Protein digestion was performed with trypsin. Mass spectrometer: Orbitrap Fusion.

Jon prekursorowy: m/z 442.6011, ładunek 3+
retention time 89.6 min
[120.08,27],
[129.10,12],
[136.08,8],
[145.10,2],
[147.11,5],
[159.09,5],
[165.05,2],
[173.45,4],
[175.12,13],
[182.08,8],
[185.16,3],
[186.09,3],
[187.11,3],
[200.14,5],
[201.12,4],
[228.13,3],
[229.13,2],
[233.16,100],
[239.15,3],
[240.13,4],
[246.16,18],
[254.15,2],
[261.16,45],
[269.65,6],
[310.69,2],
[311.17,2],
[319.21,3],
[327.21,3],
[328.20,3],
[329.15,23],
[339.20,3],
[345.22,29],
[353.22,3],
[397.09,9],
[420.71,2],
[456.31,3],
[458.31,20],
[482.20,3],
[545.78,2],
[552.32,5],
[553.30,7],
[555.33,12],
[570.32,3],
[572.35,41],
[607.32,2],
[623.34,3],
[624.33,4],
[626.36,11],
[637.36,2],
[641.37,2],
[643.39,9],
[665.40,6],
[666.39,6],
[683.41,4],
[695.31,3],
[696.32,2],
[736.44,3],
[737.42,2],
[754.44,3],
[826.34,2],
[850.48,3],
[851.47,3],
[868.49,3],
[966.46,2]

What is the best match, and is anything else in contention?
QKVVDLANLVAR (prob. 0.99)

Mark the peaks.
ion	m/z
b2-H2O 2+	120.08
y1	175.12
int AN	186.09
int NL-CO	200.14
int NL	228.13
y2-NH3	229.13
b2-H2O	239.15
b2-NH3	240.13
y2	246.16
y3-NH3	328.20
b3-NH3	339.20
y3	345.22
y4	458.31
b5-H2O	552.32
b5-NH3	553.30
y5-NH3	555.33
b5	570.32
y5	572.35
y6-NH3	626.36
y6	643.39
b6-H2O	665.40
b6-NH3	666.39
b6	683.41
b7-H2O	736.44
b7-NH3	737.42
b7	754.44
b8-H2O	850.48
b8-NH3	851.47
b8	868.49

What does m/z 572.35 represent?
The ion at m/z 572.35 is y5, corresponding to the last 5 residues (NLVAR), charge 1+.

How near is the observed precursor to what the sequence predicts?
The expected m/z is 442.6015, making the error -0.9 ppm.